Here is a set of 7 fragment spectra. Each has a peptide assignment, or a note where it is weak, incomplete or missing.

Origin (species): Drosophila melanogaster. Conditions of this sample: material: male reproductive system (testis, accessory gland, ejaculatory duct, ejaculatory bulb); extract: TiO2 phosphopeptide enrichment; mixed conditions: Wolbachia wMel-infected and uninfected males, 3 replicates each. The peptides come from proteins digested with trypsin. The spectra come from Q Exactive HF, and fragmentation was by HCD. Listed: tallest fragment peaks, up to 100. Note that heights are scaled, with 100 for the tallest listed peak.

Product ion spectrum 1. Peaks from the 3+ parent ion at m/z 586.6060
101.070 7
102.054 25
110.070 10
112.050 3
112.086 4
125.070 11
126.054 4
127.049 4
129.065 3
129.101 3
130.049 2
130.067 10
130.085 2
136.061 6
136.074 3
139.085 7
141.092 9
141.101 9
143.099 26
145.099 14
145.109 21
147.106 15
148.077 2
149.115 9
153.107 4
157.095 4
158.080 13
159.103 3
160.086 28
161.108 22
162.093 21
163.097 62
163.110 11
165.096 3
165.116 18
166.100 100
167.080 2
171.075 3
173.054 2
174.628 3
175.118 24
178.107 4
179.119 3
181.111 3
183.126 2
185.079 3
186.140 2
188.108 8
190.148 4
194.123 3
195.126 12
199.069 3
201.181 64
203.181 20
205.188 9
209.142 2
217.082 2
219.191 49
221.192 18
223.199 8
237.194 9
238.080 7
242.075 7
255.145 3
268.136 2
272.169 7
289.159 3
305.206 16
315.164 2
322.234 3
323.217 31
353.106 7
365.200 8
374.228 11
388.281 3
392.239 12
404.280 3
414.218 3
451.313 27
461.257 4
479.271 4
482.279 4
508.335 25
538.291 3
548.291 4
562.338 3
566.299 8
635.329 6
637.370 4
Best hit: [+304.2054]-SSSSES[+79.9663]GDEGK[+304.2054] 45% / [+304.2054]-SSSS[+79.9663]ESGDEGK[+304.2054] 40% / anything else 15%
Marked peaks (best match):
451.313  y1
102.054  imm(E)
508.335  y2
305.206  cleaved tag
392.239  b1
566.299  b3
635.329  b4-H2O
461.257  b2-H2O
637.370  y3
548.291  b3-H2O
479.271  b2

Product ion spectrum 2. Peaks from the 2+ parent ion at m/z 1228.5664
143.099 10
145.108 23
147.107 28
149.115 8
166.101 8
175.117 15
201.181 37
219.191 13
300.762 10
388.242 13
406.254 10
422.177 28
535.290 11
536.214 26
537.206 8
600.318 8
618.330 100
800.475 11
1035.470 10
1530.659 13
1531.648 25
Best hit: [+304.2054]-TET[+79.9663]PIPPADDALSIDNSC[+57.0215]R 90%
Cleavages seen: 7 of 18
Marked peaks:
618.330  b3-H3PO4
422.177  y3
536.214  y4
175.117  y1
1530.659  y14
535.290  b2
1035.470  y9
406.254  b1

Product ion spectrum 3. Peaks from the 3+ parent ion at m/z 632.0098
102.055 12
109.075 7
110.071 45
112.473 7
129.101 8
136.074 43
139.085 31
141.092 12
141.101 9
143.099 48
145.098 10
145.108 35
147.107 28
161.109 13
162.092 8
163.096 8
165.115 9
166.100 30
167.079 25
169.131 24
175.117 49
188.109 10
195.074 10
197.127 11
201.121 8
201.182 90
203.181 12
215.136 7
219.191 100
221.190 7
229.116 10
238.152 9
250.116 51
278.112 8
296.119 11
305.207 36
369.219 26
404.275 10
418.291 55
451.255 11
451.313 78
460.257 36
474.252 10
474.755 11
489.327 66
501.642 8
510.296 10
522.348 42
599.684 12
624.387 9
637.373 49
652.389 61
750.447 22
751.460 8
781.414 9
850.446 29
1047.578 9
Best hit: [+304.2054]-LAYES[+79.9663]PVIDAK[+304.2054] 99%
Cleavages seen: 6 of 10
Marked peaks:
451.313  y1
489.327  b2
652.389  b3
418.291  b1
637.373  y3
136.074  imm(Y)
522.348  y2
305.207  cleaved tag
850.446  b5-H3PO4
102.055  imm(E)

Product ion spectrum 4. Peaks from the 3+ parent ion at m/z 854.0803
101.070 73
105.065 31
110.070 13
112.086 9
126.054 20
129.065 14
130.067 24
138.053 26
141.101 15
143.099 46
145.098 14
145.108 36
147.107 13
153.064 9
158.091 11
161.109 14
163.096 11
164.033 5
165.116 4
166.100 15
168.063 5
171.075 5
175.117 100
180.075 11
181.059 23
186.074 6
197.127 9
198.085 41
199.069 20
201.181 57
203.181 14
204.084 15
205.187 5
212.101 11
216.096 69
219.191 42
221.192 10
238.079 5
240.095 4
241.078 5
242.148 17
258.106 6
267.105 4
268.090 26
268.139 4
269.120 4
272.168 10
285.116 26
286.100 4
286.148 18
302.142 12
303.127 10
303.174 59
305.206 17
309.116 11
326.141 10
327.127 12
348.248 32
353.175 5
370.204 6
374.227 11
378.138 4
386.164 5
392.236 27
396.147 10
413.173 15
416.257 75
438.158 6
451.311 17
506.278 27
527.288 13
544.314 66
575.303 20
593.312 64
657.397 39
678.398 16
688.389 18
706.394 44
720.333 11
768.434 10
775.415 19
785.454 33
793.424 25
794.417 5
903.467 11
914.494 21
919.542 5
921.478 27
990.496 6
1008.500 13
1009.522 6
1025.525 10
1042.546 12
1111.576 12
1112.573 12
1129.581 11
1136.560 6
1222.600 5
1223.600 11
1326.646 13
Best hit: [+304.2054]-SNSLSQSQSQS[+79.9663]QEQLQLQR 80% / [+304.2054]-SNSLSQSQS[+79.9663]QSQEQLQLQR 20%
Marked peaks (best match):
175.117  y1
416.257  y3
101.070  imm(Q)
544.314  y4
593.312  b3
303.174  y2
706.394  b4
657.397  y5
785.454  y6
506.278  b2
392.236  b1
921.478  b6
285.116  internal-SQS-H2O
793.424  b5
914.494  y7
575.303  b3-H2O
775.415  b5-H2O
286.148  y2-NH3
688.389  b4-H2O
305.206  cleaved tag
678.398  a4
527.288  y4-NH3
1112.573  y9-H3PO4 M+1
1111.576  y9-H3PO4
1042.546  y8
158.091  y1-NH3
1223.600  b9
903.467  b6-H2O
1025.525  y8-NH3
768.434  y6-NH3
303.127  internal-SQS
112.086  imm(R-NH3)
370.204  internal-QLQ
990.496  b7-H2O
386.164  internal-QEQ

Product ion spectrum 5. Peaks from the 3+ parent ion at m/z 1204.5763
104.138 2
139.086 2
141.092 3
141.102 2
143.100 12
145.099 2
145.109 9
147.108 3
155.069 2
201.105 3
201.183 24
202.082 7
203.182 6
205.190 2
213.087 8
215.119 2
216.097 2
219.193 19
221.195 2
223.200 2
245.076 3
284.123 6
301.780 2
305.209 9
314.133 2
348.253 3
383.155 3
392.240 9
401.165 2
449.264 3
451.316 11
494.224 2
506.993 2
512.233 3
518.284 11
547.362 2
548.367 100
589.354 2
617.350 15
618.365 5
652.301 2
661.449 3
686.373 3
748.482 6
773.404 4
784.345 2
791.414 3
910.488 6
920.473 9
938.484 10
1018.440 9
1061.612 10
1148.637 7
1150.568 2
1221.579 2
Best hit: [+304.2054]-SGS[+79.9663]VSSFPDALDENNTSSGLNSPTDSLPK[+304.2054] 90%
Cleavages seen: 8 of 28
Marked peaks:
548.367  y2
617.350  b4-H3PO4
451.316  y1
518.284  b3-H3PO4
1061.612  y7
938.484  b7-H3PO4
392.240  b1
305.209  cleaved tag
1018.440  b7-H2O
213.087  internal-PD
202.082  internal-NS
1148.637  y8
748.482  y4
284.123  internal-PDA
791.414  b6-H3PO4
245.076  internal-DE
512.233  internal-PDALD
449.264  b2
661.449  y3
1150.568  b9-H3PO4
784.345  b5-H2O
401.165  internal-SPTD
314.133  internal-PTD
216.097  internal-NT

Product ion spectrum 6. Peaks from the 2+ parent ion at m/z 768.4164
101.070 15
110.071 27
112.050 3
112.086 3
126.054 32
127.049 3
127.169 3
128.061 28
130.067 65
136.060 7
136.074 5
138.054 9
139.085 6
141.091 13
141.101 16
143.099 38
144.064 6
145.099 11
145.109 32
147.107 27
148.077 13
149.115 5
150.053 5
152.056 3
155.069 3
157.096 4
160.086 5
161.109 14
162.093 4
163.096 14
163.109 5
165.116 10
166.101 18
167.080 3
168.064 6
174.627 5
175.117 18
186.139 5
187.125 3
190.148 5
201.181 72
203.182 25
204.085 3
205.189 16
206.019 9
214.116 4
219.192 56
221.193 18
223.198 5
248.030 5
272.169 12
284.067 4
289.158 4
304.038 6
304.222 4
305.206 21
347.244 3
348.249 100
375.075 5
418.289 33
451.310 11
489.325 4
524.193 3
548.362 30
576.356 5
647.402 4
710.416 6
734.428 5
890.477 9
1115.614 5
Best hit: [+304.2054]-LASASSS[+79.9663]PK[+304.2054] 65% / [+304.2054]-LASASS[+79.9663]SPK[+304.2054] 20% / anything else 15%
Marked peaks (best match):
418.289  b1
548.362  y2
305.206  cleaved tag
451.310  y1
890.477  b7-H3PO4
734.428  b5
576.356  b3
489.325  b2

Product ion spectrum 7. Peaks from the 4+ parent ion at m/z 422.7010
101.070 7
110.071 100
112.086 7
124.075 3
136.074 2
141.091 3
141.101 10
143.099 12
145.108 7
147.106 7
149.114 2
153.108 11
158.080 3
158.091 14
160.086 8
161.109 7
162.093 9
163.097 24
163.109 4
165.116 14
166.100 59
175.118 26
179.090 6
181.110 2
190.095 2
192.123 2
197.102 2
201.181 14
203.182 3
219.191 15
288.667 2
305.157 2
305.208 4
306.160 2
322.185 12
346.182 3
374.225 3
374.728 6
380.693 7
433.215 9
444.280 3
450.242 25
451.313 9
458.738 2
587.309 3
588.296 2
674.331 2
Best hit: [+304.2054]-RDDS[+79.9663]VGSHQFR 98%
Cleavages seen: 5 of 10
Marked peaks:
110.071  imm(H)
175.118  y1
450.242  y3
158.091  y1-NH3
322.185  y2
433.215  y3-NH3
112.086  imm(R-NH3)
101.070  imm(Q)
380.693  b4-H3PO4++
305.208  cleaved tag
346.182  b3++
674.331  y5
458.738  b6-H3PO4++
305.157  y2-NH3